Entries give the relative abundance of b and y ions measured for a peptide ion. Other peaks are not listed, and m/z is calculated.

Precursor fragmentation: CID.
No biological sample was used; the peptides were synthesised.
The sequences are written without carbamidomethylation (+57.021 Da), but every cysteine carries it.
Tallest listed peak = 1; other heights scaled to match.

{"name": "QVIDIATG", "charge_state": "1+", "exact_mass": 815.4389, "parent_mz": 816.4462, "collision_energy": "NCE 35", "mz": [341.218,456.245,476.235,569.329,589.319,640.366,688.388,741.414], "I": [0.080,0.370,0.040,0.770,0.100,0.920,0.010,1.000], "assignment": ["b3","b4","y5","b5","y6","b6","y7","b7"]}

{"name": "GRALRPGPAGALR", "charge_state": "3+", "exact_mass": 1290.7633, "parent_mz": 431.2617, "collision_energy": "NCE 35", "mz": [175.119,180.124,199.629,214.130,277.680,285.167,288.203,292.679,321.190,326.206,354.717,359.240,369.716,398.251,403.243,416.262,438.762,447.767,467.272,487.299,502.791,504.309,539.828,554.352,559.333,584.352,617.878,641.373,651.405,738.426], "I": [0.290,0.030,0.020,0.110,0.430,0.050,0.030,0.310,0.010,0.010,0.120,0.060,0.290,0.190,0.040,0.600,0.020,0.080,0.150,0.270,0.850,0.290,0.990,0.060,1.000,0.410,0.010,0.170,0.020,0.390], "assignment": ["y1","y3^2","b4^2","b2","b5^2","b3","y2","y6^2","y7^2","b6^2","b7^2","y3","y8^2","b4","b8^2","y4","b9^2","y9^2","b10^2","y5","b11^2","y10^2","y11^2","b5","b12^2","y6","y12^2","y7","b6","y8"]}

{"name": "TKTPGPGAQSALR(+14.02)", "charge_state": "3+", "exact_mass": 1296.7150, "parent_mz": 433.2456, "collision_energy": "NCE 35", "mz": [187.132,189.135,214.629,230.150,291.666,294.677,302.219,320.177,330.195,331.198,355.695,358.706,373.256,407.233,419.725,428.250,460.288,463.241,484.270,485.272,498.759,534.793,555.301,582.325,588.346,598.841,639.346,659.383,710.383,716.405], "I": [0.020,0.140,0.010,0.400,0.060,0.130,0.110,0.070,0.050,0.250,0.370,0.030,0.380,0.170,0.570,0.030,0.790,0.140,1.000,0.170,0.070,1.000,0.040,0.010,0.300,0.110,0.060,0.050,0.120,0.060], "assignment": ["y3^2","y1","b4^2","b2","b6^2","y5^2","y2","b7^2","y6^2","b3","b8^2","y7^2","y3","y8^2","b9^2","b4","y4","b10^2","y10^2","b5","b11^2","y11^2","b12^2","b6","y5","y12^2","b7","y6","b8","y7"]}

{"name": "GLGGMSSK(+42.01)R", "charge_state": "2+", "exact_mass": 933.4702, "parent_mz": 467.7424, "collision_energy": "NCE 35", "mz": [171.113,175.119,228.134,260.148,285.156,325.668,345.224,354.179,380.687,382.690,416.196,432.257,439.232,503.228,519.289,590.260,650.329,707.350,760.366,764.372], "I": [0.160,0.100,0.070,0.030,0.110,0.060,0.140,0.040,0.030,0.760,0.500,0.380,0.470,0.120,1.000,0.040,0.200,0.230,0.080,0.700], "assignment": ["b2","y1","b3","y4^2","b4","y5^2","y2","y6^2","b8^2","y7^2","b5","y3","y8^2","b6","y4","b7","y5","y6","b8","y7"]}

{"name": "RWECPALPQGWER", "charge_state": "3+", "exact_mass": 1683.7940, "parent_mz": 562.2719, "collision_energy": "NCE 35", "mz": [304.162,365.160,386.690,400.679,443.233,457.221,490.241,505.747,527.277,547.262,569.777,598.287,632.261,691.327,755.848,772.374,800.351,885.458,913.435], "I": [0.030,0.060,0.700,0.320,0.160,0.930,0.020,0.050,0.050,0.050,0.020,0.040,0.040,0.070,0.030,1.000,0.230,0.080,0.330], "assignment": ["y2","b5^2","y6^2","b6^2","y7^2","b7^2","y3","b8^2","y9^2","y4","b9^2","b10^2","b4","b11^2","b12^2","y6","b6","y7","b7"]}

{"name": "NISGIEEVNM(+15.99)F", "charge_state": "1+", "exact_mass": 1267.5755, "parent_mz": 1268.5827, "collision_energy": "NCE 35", "mz": [427.165,485.272,526.233,614.314,655.276,743.357,784.318,842.425,897.402,954.424,956.468,1041.456,1103.504,1154.540], "I": [0.120,0.040,0.080,0.080,0.110,0.260,0.210,1.000,0.040,0.180,0.260,0.520,0.930,0.080], "assignment": ["y3","b5","y4","b6","y5","b7","y6","b8","y7","y8","b9","y9","b10","y10"]}

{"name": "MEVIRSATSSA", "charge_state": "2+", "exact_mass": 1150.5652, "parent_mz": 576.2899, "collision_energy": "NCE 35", "mz": [177.087,261.090,264.119,315.176,340.172,358.692,360.159,365.167,394.210,396.714,436.204,444.734,446.248,473.243,488.250,510.770,523.236,531.766,629.344,679.337,716.376,787.413,792.421,888.461,891.489,975.493,1020.532,1062.525], "I": [0.090,0.460,0.130,0.010,0.020,0.010,0.370,0.230,0.020,0.020,0.050,0.210,0.140,0.180,0.190,0.100,1.000,0.690,0.350,0.500,0.140,0.790,0.550,0.660,0.840,0.450,0.090,0.010], "assignment": ["y2","b2","y3","b5^2","y7^2","b6^2","b3","y4","b7^2","y8^2","y5","b8^2","y9^2","b4","b9^2","y10^2","y6","b10^2","b5","y7","b6","b7","y8","b8","y9","b9","y10","b10"]}

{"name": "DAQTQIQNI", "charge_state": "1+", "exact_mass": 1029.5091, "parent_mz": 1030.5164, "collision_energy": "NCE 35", "mz": [315.130,374.203,416.178,487.287,544.236,615.346,657.320,716.394,785.379,844.452,899.422,915.489], "I": [0.020,0.030,0.070,0.070,0.220,0.100,1.000,0.170,0.370,0.120,0.580,0.020], "assignment": ["b3","y3","b4","y4","b5","y5","b6","y6","b7","y7","b8","y8"]}

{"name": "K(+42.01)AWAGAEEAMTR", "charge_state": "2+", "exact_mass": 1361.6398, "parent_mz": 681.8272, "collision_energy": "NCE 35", "mz": [242.150,276.167,407.207,428.229,443.209,478.244,499.266,544.247,556.288,561.256,607.287,627.325,736.329,756.367,807.367,864.388,885.410,935.425,956.447,1087.488,1121.504,1188.535,1192.542], "I": [0.160,0.060,0.090,0.520,0.020,0.110,0.350,0.020,0.100,0.090,0.130,0.120,0.210,0.060,0.140,1.000,0.070,0.640,0.060,0.060,0.680,0.040,0.050], "assignment": ["b2","y2","y3","b3","b8^2","y4","b4","b10^2","b5","y10^2","y5","b6","y6","b7","y7","y8","b8","y9","b9","b10","y10","b11","y11"]}

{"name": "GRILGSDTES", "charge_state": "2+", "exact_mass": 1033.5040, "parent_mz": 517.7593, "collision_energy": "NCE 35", "mz": [214.130,235.092,327.214,336.140,400.717,440.298,451.167,465.238,489.249,497.319,538.199,584.352,595.221,699.378,708.305,800.426,821.389,929.469], "I": [0.020,0.030,0.040,0.020,0.070,0.150,0.260,1.000,0.020,0.060,0.010,0.080,0.080,0.080,0.040,0.130,0.010,0.120], "assignment": ["b2","y2","b3","y3","b8^2","b4","y4","b9^2","y9^2","b5","y5","b6","y6","b7","y7","b8","y8","b9"]}

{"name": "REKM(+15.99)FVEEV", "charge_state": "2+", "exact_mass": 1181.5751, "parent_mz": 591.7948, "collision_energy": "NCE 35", "mz": [247.129,286.151,354.679,376.171,404.213,414.246,468.734,475.240,533.255,561.281,622.308,708.350,769.344,807.418,897.439,936.461,1065.503], "I": [0.080,0.090,0.030,0.110,0.090,0.130,0.210,0.100,1.000,0.210,0.030,0.110,0.030,0.570,0.020,0.360,0.020], "assignment": ["y2","b2","b5^2","y3","b6^2","b3","b7^2","y4","b8^2","b4","y5","b5","y6","b6","y7","b7","b8"]}